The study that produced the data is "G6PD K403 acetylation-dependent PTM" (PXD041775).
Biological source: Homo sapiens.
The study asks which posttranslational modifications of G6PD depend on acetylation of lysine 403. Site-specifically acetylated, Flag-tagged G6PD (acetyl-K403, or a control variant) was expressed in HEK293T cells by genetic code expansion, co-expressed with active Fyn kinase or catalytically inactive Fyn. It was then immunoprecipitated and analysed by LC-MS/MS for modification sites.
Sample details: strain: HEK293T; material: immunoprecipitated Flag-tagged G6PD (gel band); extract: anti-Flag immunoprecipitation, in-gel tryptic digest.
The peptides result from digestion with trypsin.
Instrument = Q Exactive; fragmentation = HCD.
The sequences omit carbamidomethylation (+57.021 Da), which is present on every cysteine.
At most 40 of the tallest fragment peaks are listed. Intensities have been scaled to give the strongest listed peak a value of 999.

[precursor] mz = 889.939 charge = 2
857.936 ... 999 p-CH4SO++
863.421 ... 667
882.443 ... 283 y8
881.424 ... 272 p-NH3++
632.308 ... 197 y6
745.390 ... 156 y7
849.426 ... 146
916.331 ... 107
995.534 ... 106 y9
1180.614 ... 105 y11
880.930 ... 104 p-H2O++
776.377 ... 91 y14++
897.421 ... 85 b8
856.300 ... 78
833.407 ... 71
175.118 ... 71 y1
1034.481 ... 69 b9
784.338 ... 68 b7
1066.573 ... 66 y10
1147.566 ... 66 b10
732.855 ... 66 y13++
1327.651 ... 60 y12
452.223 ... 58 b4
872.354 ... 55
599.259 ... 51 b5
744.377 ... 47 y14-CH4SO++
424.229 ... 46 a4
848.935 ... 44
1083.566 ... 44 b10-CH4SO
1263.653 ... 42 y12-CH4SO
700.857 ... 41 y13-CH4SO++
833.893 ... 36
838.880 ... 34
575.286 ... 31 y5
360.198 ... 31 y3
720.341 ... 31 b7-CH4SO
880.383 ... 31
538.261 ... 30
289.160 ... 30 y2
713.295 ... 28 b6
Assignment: LNSHM(ox)NALHLGSQANR
Probability: 0.99
Modified residues: oxidation on M5 | Chemical formula: C72H119N27O24S | Theoretical neutral mass: 1777.8642 Da | Intensity explained: 72% | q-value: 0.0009 | Source protein: Glucose-6-phosphate 1-dehydrogenase (G6PD, P11413) | Organism: Homo sapiens | Observed mass: 1777.863 Da | Order not shown by the fragments: L1-N2, S12-Q13